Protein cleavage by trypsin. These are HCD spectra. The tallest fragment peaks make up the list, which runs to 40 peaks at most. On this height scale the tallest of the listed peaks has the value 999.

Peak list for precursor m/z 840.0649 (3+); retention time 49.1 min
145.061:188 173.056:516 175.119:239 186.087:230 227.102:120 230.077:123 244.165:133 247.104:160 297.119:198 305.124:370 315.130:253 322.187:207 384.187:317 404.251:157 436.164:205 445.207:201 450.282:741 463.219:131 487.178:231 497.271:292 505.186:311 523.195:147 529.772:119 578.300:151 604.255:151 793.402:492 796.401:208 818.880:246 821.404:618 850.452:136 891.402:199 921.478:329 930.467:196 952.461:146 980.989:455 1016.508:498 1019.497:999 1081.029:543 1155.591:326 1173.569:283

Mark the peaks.
a(1) 145.061
b(1) 173.056
int. GQ 186.087
int. PE 227.102
b(2) 230.077
int. GQE-H2O 297.119
int. GQE 315.130
y(3) 450.282
b(4) 487.178
y(6) 793.402
y(14)^2 850.452
y(15)^2 930.467
y(16)^2 980.989
y(17)^2 1016.508
y(8) 1019.497
y(18)^2 1081.029
y(20)^2 1173.569

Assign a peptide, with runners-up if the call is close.
(carb)-EGQEATC(cam)SRPQIVPEPMDFRK (0.99)

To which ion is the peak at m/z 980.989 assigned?
The peak at m/z 980.989 belongs to y(16)^2, i.e. the last 16 residues (TCSRPQIVPEPMDFRK), charge 2+.